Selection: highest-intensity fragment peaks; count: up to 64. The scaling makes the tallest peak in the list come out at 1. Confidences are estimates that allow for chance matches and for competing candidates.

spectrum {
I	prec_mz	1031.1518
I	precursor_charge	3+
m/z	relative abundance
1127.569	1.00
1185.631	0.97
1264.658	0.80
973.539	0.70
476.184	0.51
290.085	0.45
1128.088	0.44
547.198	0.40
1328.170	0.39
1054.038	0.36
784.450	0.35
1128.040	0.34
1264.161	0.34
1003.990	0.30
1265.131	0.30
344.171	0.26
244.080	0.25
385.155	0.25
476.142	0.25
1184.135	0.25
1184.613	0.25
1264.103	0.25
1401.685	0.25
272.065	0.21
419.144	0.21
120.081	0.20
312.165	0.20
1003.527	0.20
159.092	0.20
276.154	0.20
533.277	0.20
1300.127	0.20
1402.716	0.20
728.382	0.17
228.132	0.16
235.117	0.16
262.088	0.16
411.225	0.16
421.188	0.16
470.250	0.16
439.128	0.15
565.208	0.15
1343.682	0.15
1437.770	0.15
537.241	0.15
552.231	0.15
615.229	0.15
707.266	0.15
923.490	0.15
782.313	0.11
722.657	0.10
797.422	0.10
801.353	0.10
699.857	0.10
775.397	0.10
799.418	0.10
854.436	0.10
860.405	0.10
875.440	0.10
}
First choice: EC(+57.02)FGAC(+57.02)LFTC(+57.02)YDLLRPDVVLETAWR
Match probability: 99%
Mods: carbamidomethylation on C2, carbamidomethylation on C6 and carbamidomethylation on C10 | Formula: C138H207N35O40S3 | Calculated mass: 3090.4402 Da | Mass error: -2.1 ppm | Share of listed intensity explained: 53% | Bond coverage: 13 of 24 | Source protein: Clathrin heavy chain 1 (CLTC, Q00610) | Residues: 1564-1588 | Organism: Homo sapiens | Precursor neutral mass: 3090.434 Da
Assignments:
ion	m/z
y4	533.28
y6	775.40
y8	973.54
y10	1185.63
y13²⁺	784.45
y15²⁺	923.49
y16²⁺	1003.53
y17²⁺	1054.04
y18²⁺	1127.57
y19²⁺	1184.14
y20²⁺	1264.10
y22²⁺	1328.17
y23²⁺	1401.69
b2	290.09
b5	565.21
y2-NH3	344.17
y12-NH3	1437.77
b2-H2O	272.07
b3-H2O	419.14
b5-H2O	547.20
a2	262.09
internal-PDVV	411.23
internal-C(+57.02)LF	421.19
internal-C(+57.02)YD	439.13
immonium F	120.08
immonium W	159.09

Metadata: The origin of the sample is Homo sapiens. Conditions of this sample: material: induced pluripotent stem cells; strain: 32R1-P32. The digest was prepared with trypsin. Instrument = TripleTOF 5600.